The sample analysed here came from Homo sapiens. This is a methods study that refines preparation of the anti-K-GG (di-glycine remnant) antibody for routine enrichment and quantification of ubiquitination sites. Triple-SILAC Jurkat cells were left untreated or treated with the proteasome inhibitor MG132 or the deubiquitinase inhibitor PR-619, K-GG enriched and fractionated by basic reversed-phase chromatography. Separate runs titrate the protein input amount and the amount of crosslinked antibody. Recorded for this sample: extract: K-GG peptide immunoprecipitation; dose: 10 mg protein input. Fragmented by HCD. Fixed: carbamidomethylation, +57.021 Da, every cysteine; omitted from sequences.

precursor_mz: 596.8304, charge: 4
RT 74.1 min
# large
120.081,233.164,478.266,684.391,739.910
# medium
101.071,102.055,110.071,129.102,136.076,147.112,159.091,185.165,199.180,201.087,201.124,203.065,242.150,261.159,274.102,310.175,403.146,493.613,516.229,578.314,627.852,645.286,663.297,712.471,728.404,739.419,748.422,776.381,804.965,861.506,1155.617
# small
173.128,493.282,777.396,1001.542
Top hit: FLSDAEIIQLVN[Deamidated]AKHIPAYKL
How sure: 90%
Mods: deamidation on N12
Elemental formula: C112H178N26O31
Precursor mass error: -9.5 ppm
Share of listed intensity explained: 63%
Bond coverage: 7 of 20
Taxon: Homo sapiens
Precursor neutral mass: 2383.292 Da
Residues whose order the peaks leave open: F1-L2, S3-E6, N12-L21
Peak labels: 1155.617 (y(10)), 578.314 (y(10)^2), 627.852 (y(11)^2), 684.391 (y(12)^2), 748.422 (y(13)^2), 804.965 (y(14)^2), 861.506 (y(15)^2), 261.159 (b(2)), 663.297 (b(6)), 776.381 (b(7)), 739.910 (y(13)-NH3^2), 516.229 (b(5)-H2O), 645.286 (b(6)-H2O), 233.164 (a(2)), 203.065 (int. SD), 274.102 (int. SDA), 102.055 (immonium E), 110.071 (immonium H), 120.081 (immonium F), 136.076 (immonium Y)